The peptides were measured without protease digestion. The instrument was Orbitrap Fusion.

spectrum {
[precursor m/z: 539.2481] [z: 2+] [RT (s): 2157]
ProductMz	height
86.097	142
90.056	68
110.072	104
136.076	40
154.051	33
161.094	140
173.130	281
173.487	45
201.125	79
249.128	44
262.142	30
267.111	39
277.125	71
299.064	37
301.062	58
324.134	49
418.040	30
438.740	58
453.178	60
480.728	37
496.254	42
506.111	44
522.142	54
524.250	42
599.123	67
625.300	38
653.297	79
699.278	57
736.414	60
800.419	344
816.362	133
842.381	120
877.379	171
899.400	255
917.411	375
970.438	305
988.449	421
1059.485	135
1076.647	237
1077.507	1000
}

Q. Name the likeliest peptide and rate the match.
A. {"SLADHEYTAA": "secure"}

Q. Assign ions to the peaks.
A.
| m/z | ion |
|---|---|
| 988.449 | b9 |
| 917.411 | b8 |
| 970.438 | b9-H2O |
| 173.130 | a2 |
| 899.400 | b8-H2O |
| 877.379 | y8 |
| 86.097 | imm(L/I) |
| 161.094 | y2 |
| 816.362 | b7 |
| 110.072 | imm(H) |
| 653.297 | b6 |
| 201.125 | b2 |
| 90.056 | y1 |
| 453.178 | int ADHE |
| 324.134 | int ADH |
| 524.250 | b5 |
| 496.254 | a5 |
| 136.076 | imm(Y) |
| 267.111 | int HE |
| 625.300 | a6 |
| 262.142 | y3 |

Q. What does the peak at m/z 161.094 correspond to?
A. At m/z 161.094 the ion is y2, which denotes the last 2 residues (AA), charge 1+.

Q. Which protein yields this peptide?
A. Lysine-specific demethylase PHF2 (PHF2, O75151), residues 1020 to 1029.